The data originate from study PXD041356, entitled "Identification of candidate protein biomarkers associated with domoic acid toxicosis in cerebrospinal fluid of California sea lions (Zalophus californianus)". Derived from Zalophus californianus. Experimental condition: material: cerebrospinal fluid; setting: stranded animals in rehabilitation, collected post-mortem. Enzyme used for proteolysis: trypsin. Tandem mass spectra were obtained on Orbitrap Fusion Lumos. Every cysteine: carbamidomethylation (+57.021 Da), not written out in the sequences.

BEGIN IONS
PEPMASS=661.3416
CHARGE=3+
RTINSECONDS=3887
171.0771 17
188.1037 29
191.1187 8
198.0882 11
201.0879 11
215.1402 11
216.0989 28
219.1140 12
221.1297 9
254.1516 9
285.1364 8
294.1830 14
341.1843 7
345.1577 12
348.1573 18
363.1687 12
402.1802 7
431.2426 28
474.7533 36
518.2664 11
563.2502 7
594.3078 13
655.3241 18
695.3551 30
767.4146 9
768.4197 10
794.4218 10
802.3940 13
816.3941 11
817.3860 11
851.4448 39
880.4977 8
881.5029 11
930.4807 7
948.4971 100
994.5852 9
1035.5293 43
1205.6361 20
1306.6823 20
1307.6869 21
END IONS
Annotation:
188.1037 → a2
191.1187 → int FA-28
198.0882 → b2-18
201.0879 → int AE
215.1402 → int IT
216.0989 → b2
219.1140 → int FA
254.1516 → int PGV
285.1364 → int HF
294.1830 → y2
341.1843 → int SPGV
345.1577 → b3-18
348.1573 → int FAE
363.1687 → b3
402.1802 → int TYH
431.2426 → y3
474.7533 → y8^2
518.2664 → y9^2
563.2502 → b5
594.3078 → y4
655.3241 → int PGVTYH
695.3551 → y5
794.4218 → y6
816.3941 → b8-18
851.4448 → y7
930.4807 → y8-18
948.4971 → y8
1035.5293 → y9
1205.6361 → y11
1306.6823 → y12
1307.6869 → y12 13C
First choice: NTFAEITGLSPGVTYHFK, high, 99%
Error: +4.3 ppm
Explained intensity: 86%
Bonds covered: 13 of 17
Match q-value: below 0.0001
From protein: Fibronectin (FN1, A0A6J2CJR6)
Protein's organism: Zalophus californianus
Measured neutral mass: 1981.003 Da
Order not fixed by the main ion series: N1-T2, A4-E5, G8-L9, F17-K18